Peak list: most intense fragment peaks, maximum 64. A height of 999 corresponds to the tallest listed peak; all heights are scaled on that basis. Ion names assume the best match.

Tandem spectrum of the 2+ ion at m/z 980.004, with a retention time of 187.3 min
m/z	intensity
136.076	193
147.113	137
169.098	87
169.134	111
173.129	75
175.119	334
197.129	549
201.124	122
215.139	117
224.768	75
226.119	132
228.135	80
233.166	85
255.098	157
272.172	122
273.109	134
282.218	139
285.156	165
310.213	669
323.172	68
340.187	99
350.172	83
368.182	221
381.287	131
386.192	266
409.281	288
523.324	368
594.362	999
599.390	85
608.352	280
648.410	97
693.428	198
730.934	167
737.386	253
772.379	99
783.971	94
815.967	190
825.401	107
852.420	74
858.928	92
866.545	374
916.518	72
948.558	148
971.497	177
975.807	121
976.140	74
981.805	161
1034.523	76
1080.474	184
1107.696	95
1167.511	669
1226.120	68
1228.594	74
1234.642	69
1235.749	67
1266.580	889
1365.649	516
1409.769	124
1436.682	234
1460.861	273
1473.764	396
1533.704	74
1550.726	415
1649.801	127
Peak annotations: 175.119 y1 +R; 608.352 y5; 852.420 y7 +ED; 1080.474 y8 +C(nem); 1167.511 y9 +S; 1266.580 y10 +V; 1365.649 y11 +V; 1436.682 y12 +A; 1550.726 y13 +N; 1649.801 y14 +V; 825.401 y14(2+); 197.129 b2 +(+26)-LG; 310.213 b3 +I; 409.281 b4 +V; 523.324 b5 +N; 594.362 b6 +A; 693.428 b7 +V; 1533.704 y13-17; 169.134 a2; 282.218 a3; 381.287 a4; 971.497 precursor-17(2+); 285.156 internal VNA
Best hit: (+26)-LGIVNAVVSC(nem)EDGTKFR
Match probability: 90%
Mods: an acetaldehyde adduct on the N-terminus and N-ethylmaleimide on C10
Bonds covered: 11 of 16
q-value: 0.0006
Protein match: LD11307p (Dmel\CG8545, A1Z909)
Position in protein: 483-499
Stretches of unproven order: L1-G2, E11-D12, G13-F16

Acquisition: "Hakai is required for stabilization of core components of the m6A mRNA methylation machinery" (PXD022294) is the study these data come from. This sample is of Drosophila melanogaster origin. The digest was prepared with trypsin. Fragmentation: HCD; instrument: Q Exactive Plus.